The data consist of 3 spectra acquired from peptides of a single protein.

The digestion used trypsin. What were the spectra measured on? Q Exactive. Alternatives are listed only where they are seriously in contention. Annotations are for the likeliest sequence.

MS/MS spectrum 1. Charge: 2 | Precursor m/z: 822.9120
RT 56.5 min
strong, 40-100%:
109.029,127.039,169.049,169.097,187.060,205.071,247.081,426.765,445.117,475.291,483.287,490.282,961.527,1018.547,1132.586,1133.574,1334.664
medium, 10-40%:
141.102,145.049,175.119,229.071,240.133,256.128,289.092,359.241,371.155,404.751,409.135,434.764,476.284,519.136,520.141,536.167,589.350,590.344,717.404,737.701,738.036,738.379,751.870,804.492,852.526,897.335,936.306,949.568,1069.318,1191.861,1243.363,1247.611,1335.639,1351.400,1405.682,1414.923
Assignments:
y1	175.12
y3	359.24
y4	490.28
y5	589.35
y6	717.40
y8	961.53
y9	1018.55
y10	1132.59
y11	1247.61
y12	1334.66
y13	1405.68
y14++	751.87
b3	240.13
internal PAS	256.13
internal PASD	371.16
Call: AAPASDNGPFQVMALR
Est. probability: 99%

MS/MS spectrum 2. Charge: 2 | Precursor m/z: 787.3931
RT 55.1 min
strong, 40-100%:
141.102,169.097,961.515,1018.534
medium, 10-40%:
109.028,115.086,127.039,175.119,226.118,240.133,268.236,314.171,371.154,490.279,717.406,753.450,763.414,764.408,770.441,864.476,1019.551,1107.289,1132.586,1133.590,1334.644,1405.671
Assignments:
y1	175.12
y4	490.28
y6	717.41
y7	864.48
y8	961.52
y9	1018.53
y10	1132.59
y12	1334.64
y13	1405.67
b2	169.10
b3	240.13
a2	141.10
internal PASD	371.15
y10 M+1	1133.59
Call: APASDNGPFQVMALR
Est. probability: 99%

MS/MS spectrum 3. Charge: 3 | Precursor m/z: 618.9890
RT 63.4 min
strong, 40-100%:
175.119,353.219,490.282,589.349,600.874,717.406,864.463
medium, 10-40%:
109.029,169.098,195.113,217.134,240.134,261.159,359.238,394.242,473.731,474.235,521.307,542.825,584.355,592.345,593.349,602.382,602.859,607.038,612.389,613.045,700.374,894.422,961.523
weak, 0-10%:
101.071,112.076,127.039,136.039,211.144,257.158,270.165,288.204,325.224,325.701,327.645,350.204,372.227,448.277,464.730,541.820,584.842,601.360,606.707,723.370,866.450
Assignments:
y1	175.12
y2	288.20
y3	359.24
y4	490.28
y5	589.35
y6	717.41
y7	864.46
y8	961.52
b2	211.14
b4	353.22
b6	521.31
b8	723.37
b10	894.42
y6-NH3	700.37
a4	325.22
internal PA	169.10
internal PAA	240.13
imm Q	101.07
Call: LPAAPASDNGPFQVMALR
Est. probability: 99%

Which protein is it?
IgE-binding protein (AFUA_6G00430, Q4W8Z7, Aspergillus fumigatus).

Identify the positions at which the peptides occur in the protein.
LPAAPASDNGPFQVMALR (19-36), AAPASDNGPFQVMALR (21-36), APASDNGPFQVMALR (22-36).

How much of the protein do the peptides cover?
A total of 18 of 200 residues (9%).